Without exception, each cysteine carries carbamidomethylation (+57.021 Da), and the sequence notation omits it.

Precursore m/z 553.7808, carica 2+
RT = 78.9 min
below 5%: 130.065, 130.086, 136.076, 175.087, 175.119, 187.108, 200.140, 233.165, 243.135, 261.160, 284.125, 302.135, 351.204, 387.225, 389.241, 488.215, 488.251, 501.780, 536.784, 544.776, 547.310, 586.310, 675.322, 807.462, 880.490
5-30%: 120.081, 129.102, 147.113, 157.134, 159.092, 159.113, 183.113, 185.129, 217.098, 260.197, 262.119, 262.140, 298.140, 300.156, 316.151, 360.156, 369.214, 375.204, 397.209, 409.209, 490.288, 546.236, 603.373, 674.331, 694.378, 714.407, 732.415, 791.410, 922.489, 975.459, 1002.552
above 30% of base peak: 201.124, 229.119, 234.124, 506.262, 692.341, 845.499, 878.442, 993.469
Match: IDSVWPFDK 99%
PTMs: none
Formula: C53H75N11O15
Calculated mass: 1105.5444 Da
Mass error: +2.4 ppm
Matched intensity: 64%
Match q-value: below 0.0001
Observed mass: 1105.547 Da
What each peak is: 120.081 -> imm. F | 129.102 -> y1-H2O | 130.086 -> y1-NH3 | 147.113 -> y1 | 159.092 -> imm. W | 159.113 -> internal SV-CO | 187.108 -> internal SV | 201.124 -> a2 | 229.119 -> b2 | 262.140 -> y2 | 284.125 -> internal DSV-H2O | 298.140 -> b3-H2O | 302.135 -> internal DSV | 316.151 -> b3 | 360.156 -> internal PFD | 397.209 -> b4-H2O | 409.209 -> y3 | 488.215 -> internal DSVW | 488.251 -> y4-H2O | 506.262 -> y4 | 544.776 -> p-H2O++ | 546.236 -> internal WPFD | 674.331 -> y5-H2O | 675.322 -> y5-NH3 | 692.341 -> y5 | 791.410 -> y6 | 878.442 -> y7 | 975.459 -> y8-H2O | 993.469 -> y8
Probable second peptide in the scan: AIDLFTDAIK, 2+, precursor 553.81. Ions: 185.129 -> b2 | 260.197 -> y2 | 300.156 -> b3 | 547.310 -> y5 | 694.378 -> y6 | 807.462 -> y7 | 922.489 -> y8

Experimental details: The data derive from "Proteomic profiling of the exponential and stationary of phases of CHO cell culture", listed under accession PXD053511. The sample derives from Cricetulus griseus. The sample: strain: CHO-K1GS (non-antibody producing); material: cell pellet; medium: CD FortiCHO with 4 mM L-glutamine; treatment: cycloheximide before harvest; dose: 100 µg/ml for 5 min; time: 96 h (exponential phase). Digestion: trypsin. Instrument = Orbitrap Eclipse; fragmentation = HCD.